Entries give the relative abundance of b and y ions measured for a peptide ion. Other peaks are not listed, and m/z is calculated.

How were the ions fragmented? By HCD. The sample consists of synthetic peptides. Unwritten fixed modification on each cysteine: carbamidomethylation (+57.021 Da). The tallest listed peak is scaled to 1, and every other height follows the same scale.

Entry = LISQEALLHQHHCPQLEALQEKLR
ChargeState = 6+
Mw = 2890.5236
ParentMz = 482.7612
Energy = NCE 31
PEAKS
175.1190:0.79 y_1
227.1754:0.72 b_2
288.2030:0.34 y_2
314.2074:0.08 b_3
337.2032:0.16 y_5 2+
393.7452:0.36 y_6 2+
416.2980:0.37 y_3
429.2638:0.88 y_7 2+
442.2660:0.24 b_4
493.7851:0.54 y_8 2+
495.6012:0.06 y_12 3+
523.2648:0.06 b_13 3+
541.2875:0.13 y_13 3+
545.3406:0.77 y_4
550.3271:0.26 y_9 2+
571.3086:0.22 b_5
586.9738:0.07 y_14 3+
598.3019:0.11 b_15 3+
642.3457:0.06 b_6
662.8828:0.28 y_11 2+
673.3992:1.00 y_5
675.3463:0.20 y_16 3+
704.3782:0.08 b_12 2+
742.8981:0.08 y_12 2+
774.4147:0.07 y_19 3+
786.4832:0.25 y_6
811.4276:0.08 y_13 2+
857.5203:0.19 y_7
986.5629:0.17 y_8

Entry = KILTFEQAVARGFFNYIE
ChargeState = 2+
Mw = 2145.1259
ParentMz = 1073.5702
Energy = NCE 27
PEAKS
148.0604:0.04 y_1
242.1863:0.06 b_2
261.1445:0.10 y_2
355.2704:0.12 b_3
538.2507:0.05 y_4
603.3865:0.08 b_5
685.3192:0.07 y_5
732.4291:0.07 b_6
860.4876:0.07 b_7
861.9699:0.43 b_15 2+
943.5016:0.85 b_16 2+
1000.0436:1.00 b_17 2+
1030.5931:0.13 b_9
1045.5101:0.10 y_8
1116.5472:0.11 y_9
1215.6157:0.11 y_10
1414.7114:0.08 y_12

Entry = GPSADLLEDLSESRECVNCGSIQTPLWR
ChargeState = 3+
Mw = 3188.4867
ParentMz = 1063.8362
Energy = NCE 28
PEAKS
155.0815:0.10 b_2
175.1190:0.16 y_1
242.1135:0.14 b_3
313.1506:0.11 b_4
428.1776:0.23 b_5
541.2617:0.27 b_6
571.3351:0.33 y_4
654.3457:0.22 b_7
672.3828:0.18 y_5
783.3883:0.14 b_8
800.4413:0.19 y_6
898.4153:0.14 b_9
913.5254:0.08 y_7
938.4512:0.07 y_15 2+
981.9673:0.26 y_16 2+
1000.5574:0.09 y_8
1046.4885:0.30 y_17 2+
1057.5789:0.15 y_9
1090.0046:0.45 y_18 2+
1146.5466:0.35 y_19 2+
1204.0601:0.48 y_20 2+
1217.6095:0.11 y_10
1259.5629:0.14 b_23 2+
1268.5814:1.00 y_21 2+
1325.1234:0.79 y_22 2+
1331.6525:0.10 y_11
1381.6654:0.39 y_23 2+
1430.7209:0.12 y_12
1474.6975:0.15 y_25 2+
1518.2135:0.16 y_26 2+

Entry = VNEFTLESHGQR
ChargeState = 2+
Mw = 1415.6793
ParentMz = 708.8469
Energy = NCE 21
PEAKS
175.1190:0.13 y_1
214.1186:0.41 b_2
343.1612:0.51 b_3
360.1990:0.44 y_3
490.2296:0.18 b_4
497.2579:0.31 y_4
537.7700:0.34 y_9 2+
584.2899:0.61 y_5
602.2913:0.69 y_10 2+
659.3127:0.45 y_11 2+
713.3325:0.73 y_6
826.4166:0.65 y_7
927.4643:1.00 y_8
1074.5327:0.37 y_9
1203.5753:0.37 y_10

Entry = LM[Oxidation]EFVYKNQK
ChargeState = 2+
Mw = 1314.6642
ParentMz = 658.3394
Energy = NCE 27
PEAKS
147.1128:0.14 y_1
261.1267:0.46 b_2
275.1714:0.06 y_2
389.2143:0.29 y_3
390.1693:0.39 b_3
390.2242:0.03 y_6 2+
463.7584:0.07 y_7 2+
517.3093:0.27 y_4
528.2797:0.18 y_8 2+
537.2377:0.21 b_4
585.2866:0.05 b_9 2+
601.7974:0.73 y_9 2+
636.3062:0.19 b_5
680.3726:0.72 y_5
779.4410:0.50 y_6
799.3695:0.07 b_6
926.5094:0.47 y_7
1041.5073:0.05 b_8
1055.5520:1.00 y_8
1169.5659:0.09 b_9
1202.5874:0.03 y_9

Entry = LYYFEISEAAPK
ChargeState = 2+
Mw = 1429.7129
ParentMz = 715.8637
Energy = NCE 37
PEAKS
147.1128:0.16 y_1
244.1656:1.00 y_2
277.1547:0.69 b_2
315.2027:0.27 y_3
386.2398:0.20 y_4
515.2824:0.08 y_5
587.2864:0.01 b_4
602.3144:0.25 y_6
715.3985:0.21 y_7
844.4411:0.19 y_8
991.5095:0.16 y_9
1154.5729:0.09 y_10
1317.6361:0.01 y_11

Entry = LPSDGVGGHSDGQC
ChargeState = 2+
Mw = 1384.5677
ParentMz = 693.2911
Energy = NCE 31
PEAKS
179.0485:0.66 y_1
211.1441:0.23 b_2
298.1761:0.08 b_3
307.1071:0.08 y_2
364.1285:0.06 y_3
413.2031:0.13 b_4
566.1875:0.09 y_5
604.2706:0.20 b_13 2+
636.7491:1.00 y_13 2+
703.2464:0.16 y_6
760.2679:0.09 y_7
817.2894:0.60 y_8
820.3948:0.07 b_9
907.4268:0.09 b_10
916.3577:0.09 y_9
973.3792:0.33 y_10
1022.4537:0.08 b_11
1079.4752:0.09 b_12
1088.4061:0.24 y_11
1175.4382:0.56 y_12
1207.5338:0.11 b_13
1272.4910:0.18 y_13

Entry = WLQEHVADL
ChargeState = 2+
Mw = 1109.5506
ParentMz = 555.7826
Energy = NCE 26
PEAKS
132.1019:0.24 y_1
247.1288:0.47 y_2
300.1707:0.41 b_2
318.1660:0.08 y_3
347.6690:0.02 b_5 2+
397.2032:0.06 b_6 2+
417.2344:0.04 y_4
428.2292:0.06 b_3
432.7218:0.08 b_7 2+
462.7429:0.02 y_8 2+
490.2352:0.42 b_8 2+
554.2933:0.14 y_5
557.2719:0.02 b_4
683.3359:0.18 y_6
694.3307:0.10 b_5
793.3992:0.53 b_6
811.3945:1.00 y_7
864.4363:0.31 b_7
924.4785:0.53 y_8
979.4632:0.36 b_8

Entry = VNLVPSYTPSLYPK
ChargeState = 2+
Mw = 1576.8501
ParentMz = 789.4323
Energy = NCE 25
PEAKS
147.1128:0.01 y_1
214.1186:0.22 b_2
244.1656:0.02 y_2
327.2027:0.74 b_3
407.2289:0.01 y_3
426.2711:0.20 b_4
520.3130:0.01 y_4
523.3239:0.01 b_5
576.8004:0.12 y_10 2+
610.3559:0.01 b_6
626.3346:0.03 y_11 2+
682.8766:0.01 y_12 2+
704.3978:0.03 y_6
773.4192:0.01 b_7
805.4454:0.02 y_7
874.4669:0.01 b_8
968.5088:0.01 y_8
1055.5408:0.02 y_9
1152.5935:1.00 y_10
1171.6357:0.01 b_11
1251.6620:0.04 y_11
1334.6991:0.01 b_12
1364.7460:0.02 y_12

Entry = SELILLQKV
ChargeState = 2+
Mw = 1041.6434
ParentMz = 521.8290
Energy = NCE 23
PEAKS
118.0863:0.05 y_1
217.0819:1.00 b_2
246.1812:0.25 y_2
330.1660:0.85 b_3
374.2398:0.18 y_3
413.7917:0.15 y_7 2+
443.2500:0.47 b_4
463.2895:0.10 b_8 2+
478.3130:0.02 y_8 2+
487.3239:0.42 y_4
556.3341:0.26 b_5
600.4079:1.00 y_5
669.4182:0.17 b_6
713.4920:0.72 y_6
797.4767:0.12 b_7
826.5760:0.86 y_7
925.5717:0.04 b_8
955.6187:0.01 y_8

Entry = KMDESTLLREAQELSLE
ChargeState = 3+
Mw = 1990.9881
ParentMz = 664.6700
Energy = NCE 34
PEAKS
148.0604:1.00 y_1
260.1427:0.05 b_2
261.1445:0.48 y_2
348.1765:0.07 y_3
375.1697:0.11 b_3
591.2443:0.03 b_5
602.3055:0.05 b_10 2+
637.8241:0.15 b_11 2+
692.2920:0.06 b_6
701.8534:0.53 b_12 2+
766.3747:1.00 b_13 2+
805.3760:0.07 b_7
809.4202:0.14 y_14 2+
822.9167:0.29 b_14 2+
866.4327:0.31 b_15 2+
866.9336:0.19 y_15 2+
1074.5426:0.04 y_9
1074.5612:0.04 b_9